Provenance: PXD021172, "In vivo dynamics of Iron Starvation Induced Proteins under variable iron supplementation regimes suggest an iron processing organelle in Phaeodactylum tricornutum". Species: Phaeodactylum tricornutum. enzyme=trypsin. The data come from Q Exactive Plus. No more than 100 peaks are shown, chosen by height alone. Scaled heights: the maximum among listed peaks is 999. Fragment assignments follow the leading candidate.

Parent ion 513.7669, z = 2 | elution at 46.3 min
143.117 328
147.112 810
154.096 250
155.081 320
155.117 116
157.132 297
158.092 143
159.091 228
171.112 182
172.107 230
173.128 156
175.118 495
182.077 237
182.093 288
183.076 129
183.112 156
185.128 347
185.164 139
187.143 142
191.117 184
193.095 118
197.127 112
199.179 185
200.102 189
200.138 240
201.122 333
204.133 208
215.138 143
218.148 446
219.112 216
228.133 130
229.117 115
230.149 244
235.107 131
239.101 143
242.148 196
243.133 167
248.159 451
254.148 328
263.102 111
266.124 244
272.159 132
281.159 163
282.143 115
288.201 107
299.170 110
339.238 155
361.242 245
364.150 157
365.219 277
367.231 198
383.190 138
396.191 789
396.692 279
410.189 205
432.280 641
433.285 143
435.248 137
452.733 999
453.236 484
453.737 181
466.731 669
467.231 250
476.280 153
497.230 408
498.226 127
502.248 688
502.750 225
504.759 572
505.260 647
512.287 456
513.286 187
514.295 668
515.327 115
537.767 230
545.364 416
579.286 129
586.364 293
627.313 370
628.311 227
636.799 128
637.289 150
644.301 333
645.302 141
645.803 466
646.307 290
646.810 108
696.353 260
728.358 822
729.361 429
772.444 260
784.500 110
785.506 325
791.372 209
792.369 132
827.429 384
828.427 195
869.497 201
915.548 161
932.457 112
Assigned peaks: y6 (728.358); y1 (147.112); precursor-H2O^2+i (505.260); precursor-H2O^2 (504.759); y2 (218.148); y6+i (729.361); b5-H2O (497.230); y7 (827.429); y5 (627.313); b6-H2O (644.301); y2-NH3 (201.122); AVT-H2O internal (254.148); b2-H2O (182.093); y3 (365.219); y2-H2O (200.138); a2 (172.107); y5+i (628.311); b7-H2O (791.372); y7+i (828.427); b2 (200.102); b3-H2O (281.159); TDF internal (364.150); b6-H2O+i (645.302); b4-NH3 (383.190); AVT internal (272.159); b7-H2O+i (792.369); b2-NH3 (183.076); b3-NH3 (282.143); b3 (299.170)
Peptide call: QAVTDFFAK
Match probability: 99%
Modified residues: none
Chemical formula: C48H71N11O14
Calculated mass: 1025.5182 Da
Error: +1.0 ppm
Share of listed intensity explained: 33%
Bond coverage: 6 of 8
Source protein: Phosphofructokinase domain-containing protein (PTTT1_LOCUS18277, A0A8J9S3Q8)
Location: 445-453
Observed mass: 1025.519 Da